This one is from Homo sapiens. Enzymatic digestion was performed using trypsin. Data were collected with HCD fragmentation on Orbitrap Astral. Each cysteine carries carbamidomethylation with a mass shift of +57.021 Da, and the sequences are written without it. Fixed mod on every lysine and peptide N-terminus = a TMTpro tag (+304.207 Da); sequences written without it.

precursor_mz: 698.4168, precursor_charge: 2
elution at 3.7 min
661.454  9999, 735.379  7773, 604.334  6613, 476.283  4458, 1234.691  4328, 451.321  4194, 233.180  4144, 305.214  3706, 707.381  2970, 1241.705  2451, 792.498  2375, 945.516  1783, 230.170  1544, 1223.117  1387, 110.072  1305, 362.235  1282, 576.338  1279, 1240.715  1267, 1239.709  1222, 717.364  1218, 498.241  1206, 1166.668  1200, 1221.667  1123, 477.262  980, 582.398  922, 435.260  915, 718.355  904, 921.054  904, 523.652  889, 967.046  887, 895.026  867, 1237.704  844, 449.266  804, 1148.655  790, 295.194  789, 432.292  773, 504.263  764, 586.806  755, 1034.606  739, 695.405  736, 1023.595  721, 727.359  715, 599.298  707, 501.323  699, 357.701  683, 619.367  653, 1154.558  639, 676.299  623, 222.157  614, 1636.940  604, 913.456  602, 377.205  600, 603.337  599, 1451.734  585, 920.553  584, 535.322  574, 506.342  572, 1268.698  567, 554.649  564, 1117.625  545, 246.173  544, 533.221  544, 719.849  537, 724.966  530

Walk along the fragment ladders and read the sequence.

A precursor at m/z 698.4168 with charge 2+ means a neutral mass of 1394.819 Da.

From the C-terminus, the y series, with water plus one proton (19.018) as its origin:
y1 451.321: +432.303 = K(+304.21)
y3 661.454: +210.133 = tentatively L/I + P, order unknown
y4 792.498: +131.044 = M
y5 920.553: +128.055 = Q
y6 1034.606: +114.053 = N
The whole peptide (MH+) lies 361.22 above the last y ion, matching G with the terminal +304.21

The b series goes from the N-terminus, and its starting value is a proton (1.007):
b1 362.235: +361.228 = G with the terminal +304.21
b2 476.283: +114.048 = N
b3 604.334: +128.051 = Q
b4 735.379: +131.045 = M
b6 945.516: +210.137 = tentatively L/I + P, order unknown
The gap from the last b ion to the whole peptide (MH+, less water) is 432.30, which corresponds to K(+304.21)

These singly charged ions give only part of the sequence: GNQM{210.137}K.

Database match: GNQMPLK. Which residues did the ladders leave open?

The gap of 210.137 is PL, calculated 210.137.
Total: 1394.820 Da calculated, 1394.819 Da from the precursor.

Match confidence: highly likely
Explained peaks: intact tag = 305.214, b1 = 362.235, y1 = 451.321, b2 = 476.283, a3 = 576.338, b3 = 604.334, y3 = 661.454, a4 = 707.381, b4-H2O = 717.364, b4-NH3 = 718.355, b4 = 735.379, y4 = 792.498, y5 = 920.553, b6 = 945.516, y6 = 1034.606